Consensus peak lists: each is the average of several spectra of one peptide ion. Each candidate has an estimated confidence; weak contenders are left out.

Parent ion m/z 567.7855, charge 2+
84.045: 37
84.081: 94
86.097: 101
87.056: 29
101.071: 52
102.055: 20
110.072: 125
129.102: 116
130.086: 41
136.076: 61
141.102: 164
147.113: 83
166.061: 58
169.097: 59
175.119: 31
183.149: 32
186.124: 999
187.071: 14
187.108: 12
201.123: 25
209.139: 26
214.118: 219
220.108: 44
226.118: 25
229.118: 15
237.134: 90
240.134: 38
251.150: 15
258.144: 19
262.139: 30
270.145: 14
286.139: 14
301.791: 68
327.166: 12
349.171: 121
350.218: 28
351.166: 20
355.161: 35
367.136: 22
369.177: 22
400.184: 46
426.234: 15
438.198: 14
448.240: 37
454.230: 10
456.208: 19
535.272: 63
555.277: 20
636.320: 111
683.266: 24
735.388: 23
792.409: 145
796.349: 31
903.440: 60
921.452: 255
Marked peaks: 147.113 is y1 +K, 262.139 is y2 +D, 349.171 is y3 +S, 448.240 is y4 +V, 535.272 is y5 +S, 636.320 is y6 +T, 735.388 is y7 +V, 792.409 is y8 +G, 921.452 is y9 +E, 214.118 is b2 +(cam)-GV, 400.184 is b4 +EG, 129.102 is y1-H2O, 130.086 is y1-NH3, 903.440 is y9-H2O, 87.056 is a1, 186.124 is a2, 169.097 is int(SV-H2O), 187.071 is int(EG), 187.108 is int(SV), 201.123 is int(VT), 229.118 is int(VE), 240.134 is int(GVT-H2O), 258.144 is int(GVT), 286.139 is int(VEG), 84.045 is imm. E-H2O, 84.081 is imm. K-NH3, 102.055 is imm. E
Peptide candidates:
1) (cam)-GVEGVTSVSDK, secure, 99%
Formula: C46H79N13O20 | Cleavages seen: 9 of 10 | Source protein: Osmotically-inducible protein Y (osmY, P0AFH8) | Position in protein: 108-118 | Protein's organism: Escherichia coli | Stretches of unproven order: G1-V2

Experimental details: The biological source of the sample is Escherichia coli. The spectra were recorded with HCD fragmentation.